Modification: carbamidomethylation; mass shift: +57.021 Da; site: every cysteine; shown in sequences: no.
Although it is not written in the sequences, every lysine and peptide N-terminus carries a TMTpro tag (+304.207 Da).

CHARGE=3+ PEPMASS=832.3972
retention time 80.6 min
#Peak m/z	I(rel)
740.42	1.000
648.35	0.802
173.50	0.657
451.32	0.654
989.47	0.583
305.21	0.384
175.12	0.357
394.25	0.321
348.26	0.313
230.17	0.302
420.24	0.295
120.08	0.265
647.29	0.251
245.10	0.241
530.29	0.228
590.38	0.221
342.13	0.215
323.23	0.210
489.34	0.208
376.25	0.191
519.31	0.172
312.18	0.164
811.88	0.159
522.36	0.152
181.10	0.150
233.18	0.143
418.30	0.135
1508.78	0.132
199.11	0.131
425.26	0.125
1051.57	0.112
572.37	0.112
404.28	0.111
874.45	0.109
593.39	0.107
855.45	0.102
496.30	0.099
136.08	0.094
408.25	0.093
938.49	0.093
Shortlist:
* DVEPEDPM[+15.9949]FLM[+15.9949]DPFAIHR 99%
Modifications: oxidation on M8 and oxidation on M11
Chemical formula: C105[13C]7H168N24[15N]2O34S2
Precursor error: -5.4 ppm
Matched intensity: 48%
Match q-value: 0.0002
From protein: Myeloid leukemia factor 2 (Mlf2, A0ABK0LWT5)
Protein positions: 72-89
Order taken from the database: P4-E5, P7-M11, P13-F14
Identified fragments: [(120.08, "imm(F)"), (175.12, "y(1)"), (305.21, "whole tag"), (312.18, "y(2)"), (342.13, "int(PED)"), (420.24, "b(1)"), (425.26, "y(3)"), (496.30, "y(4)"), (519.31, "b(2)"), (648.35, "b(3)"), (740.42, "y(6)"), (855.45, "y(7)"), (874.45, "b(5)"), (938.49, "y(8)-64"), (989.47, "b(6)"), (1051.57, "y(9)-64")]

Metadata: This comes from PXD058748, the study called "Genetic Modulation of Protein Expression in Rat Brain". Taxon: Rattus norvegicus. Experimental condition: material: whole brain. The protein sample was treated with trypsin for digestion. Acquisition details: instrument Orbitrap Fusion, fragmentation HCD.